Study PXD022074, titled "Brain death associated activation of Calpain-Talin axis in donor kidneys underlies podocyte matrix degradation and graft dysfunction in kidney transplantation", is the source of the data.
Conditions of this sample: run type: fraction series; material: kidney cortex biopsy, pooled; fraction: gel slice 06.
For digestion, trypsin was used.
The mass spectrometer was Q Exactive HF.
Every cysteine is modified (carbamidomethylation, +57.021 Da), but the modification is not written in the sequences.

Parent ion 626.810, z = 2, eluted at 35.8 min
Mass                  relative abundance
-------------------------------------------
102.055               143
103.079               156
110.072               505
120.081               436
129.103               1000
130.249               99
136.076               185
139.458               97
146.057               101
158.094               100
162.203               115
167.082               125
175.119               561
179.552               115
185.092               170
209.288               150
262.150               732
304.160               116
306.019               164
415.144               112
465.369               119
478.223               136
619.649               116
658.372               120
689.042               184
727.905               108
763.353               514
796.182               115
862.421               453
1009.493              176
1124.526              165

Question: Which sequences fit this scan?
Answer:
* KDFVGLDTDSR	very high

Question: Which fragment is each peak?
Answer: 120.081 is imm. F | 158.094 is y(1)-NH3 | 175.119 is y(1) | 262.150 is y(2) | 478.223 is y(4) | 763.353 is y(7) | 862.421 is y(8) | 1009.493 is y(9) | 1124.526 is y(10)

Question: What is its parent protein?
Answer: Trafficking protein particle complex subunit 9 (TRAPPC9, Q96Q05), residues 185 to 195.